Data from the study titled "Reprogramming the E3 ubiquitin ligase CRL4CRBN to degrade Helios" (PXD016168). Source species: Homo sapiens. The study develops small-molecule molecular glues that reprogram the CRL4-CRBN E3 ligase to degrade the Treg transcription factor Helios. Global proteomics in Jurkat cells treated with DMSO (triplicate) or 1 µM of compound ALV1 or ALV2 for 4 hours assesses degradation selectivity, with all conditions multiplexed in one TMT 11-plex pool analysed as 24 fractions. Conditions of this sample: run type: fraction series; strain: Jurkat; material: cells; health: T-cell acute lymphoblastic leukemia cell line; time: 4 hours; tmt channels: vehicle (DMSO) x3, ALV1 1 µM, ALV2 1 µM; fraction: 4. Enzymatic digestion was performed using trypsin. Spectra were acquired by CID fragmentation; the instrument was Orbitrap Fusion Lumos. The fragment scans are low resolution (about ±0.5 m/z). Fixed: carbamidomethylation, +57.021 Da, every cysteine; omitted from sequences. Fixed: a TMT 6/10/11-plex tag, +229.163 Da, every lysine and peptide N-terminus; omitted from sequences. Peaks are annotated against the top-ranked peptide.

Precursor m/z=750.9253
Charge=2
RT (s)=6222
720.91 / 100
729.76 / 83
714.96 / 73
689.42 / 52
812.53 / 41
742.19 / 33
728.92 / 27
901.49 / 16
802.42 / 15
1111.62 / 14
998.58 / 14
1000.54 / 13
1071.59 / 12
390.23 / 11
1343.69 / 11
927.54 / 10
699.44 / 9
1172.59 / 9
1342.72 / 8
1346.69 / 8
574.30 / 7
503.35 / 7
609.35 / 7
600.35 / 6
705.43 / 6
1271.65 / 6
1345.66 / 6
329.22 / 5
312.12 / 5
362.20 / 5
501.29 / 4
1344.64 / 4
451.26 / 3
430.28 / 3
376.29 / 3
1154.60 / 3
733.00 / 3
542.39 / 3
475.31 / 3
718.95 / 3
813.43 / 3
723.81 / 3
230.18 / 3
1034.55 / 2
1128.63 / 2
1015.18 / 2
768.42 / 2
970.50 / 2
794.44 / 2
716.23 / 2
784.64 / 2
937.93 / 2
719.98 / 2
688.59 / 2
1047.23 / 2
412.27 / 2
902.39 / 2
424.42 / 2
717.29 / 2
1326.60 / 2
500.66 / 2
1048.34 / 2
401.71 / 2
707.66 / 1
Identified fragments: y3-NH3 (312.12) | y3 (329.22) | a1 (362.20) | b1 (390.23) | y4 (430.28) | a2 (475.31) | y5 (501.29) | b2 (503.35) | b3 (574.30) | y6 (600.35) | b4 (689.42) | y7 (699.44) | precursor-H2O++ (742.19) | y8-H2O (794.44) | b5 (802.42) | y8 (812.53) | y8 isotope (813.43) | b6 (901.49) | b6 isotope (902.39) | y9 (927.54) | y10 (998.58) | b7 (1000.54) | b8 (1071.59) | y11 (1111.62) | b9-H2O (1154.60) | b9 (1172.59)
Rank 1: CLADIVVATPGR 99%
Error: +1.8 ppm | Matched intensity: 44% | Bond coverage: 9 of 11 | Taxon: Homo sapiens | Observed mass: 1499.836 Da | Order not shown by the fragments: P10-R12